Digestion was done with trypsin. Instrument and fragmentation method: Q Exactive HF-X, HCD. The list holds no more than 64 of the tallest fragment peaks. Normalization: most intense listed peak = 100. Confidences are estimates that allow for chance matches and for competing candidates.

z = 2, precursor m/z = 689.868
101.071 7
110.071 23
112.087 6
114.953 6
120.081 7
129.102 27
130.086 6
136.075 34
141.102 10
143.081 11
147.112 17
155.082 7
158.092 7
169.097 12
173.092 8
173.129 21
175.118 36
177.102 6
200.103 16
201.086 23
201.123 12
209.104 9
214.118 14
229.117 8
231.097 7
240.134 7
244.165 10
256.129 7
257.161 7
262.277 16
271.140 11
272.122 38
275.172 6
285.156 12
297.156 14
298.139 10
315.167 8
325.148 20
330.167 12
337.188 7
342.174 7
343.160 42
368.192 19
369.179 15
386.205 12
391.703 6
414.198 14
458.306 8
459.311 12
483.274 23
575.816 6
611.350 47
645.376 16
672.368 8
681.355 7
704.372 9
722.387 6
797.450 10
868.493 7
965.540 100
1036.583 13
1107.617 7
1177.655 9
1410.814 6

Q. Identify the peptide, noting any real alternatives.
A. {"AQ(+0.98)AAAPASVPAQAPK": 0.98}

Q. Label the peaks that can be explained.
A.
  101.07 immonium Q
  129.10 y(1)-H2O
  130.09 y(1)-NH3
  141.10 internal AP-CO
  143.08 internal AA
  147.11 y(1)
  169.10 internal AP
  173.09 a(2)
  200.10 internal AQ
  201.09 b(2)
  214.12 internal AAA
  240.13 internal AAP
  244.17 y(2)
  256.13 internal PAS
  271.14 internal AQA
  272.12 b(3)
  297.16 internal PAQ
  315.17 a(4)
  325.15 b(4)-H2O
  343.16 b(4)
  368.19 internal PAQA
  386.21 a(5)
  414.20 b(5)
  483.27 y(10)^2+
  611.35 y(6)
  681.36 parent-NH3^2+
  797.45 y(8)
  868.49 y(9)
  965.54 y(10)
  1036.58 y(11)
  1107.62 y(12)

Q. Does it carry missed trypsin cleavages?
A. None were missed.

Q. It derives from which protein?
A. Large ribosomal subunit protein eL29 (RPL29, P47914), residues 135 to 149.

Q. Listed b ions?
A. b2, b3, b4 and b5.

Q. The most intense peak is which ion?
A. The peak at m/z 965.540 is the ion y(10), which here means the last 10 residues (PASVPAQAPK), charge 1+.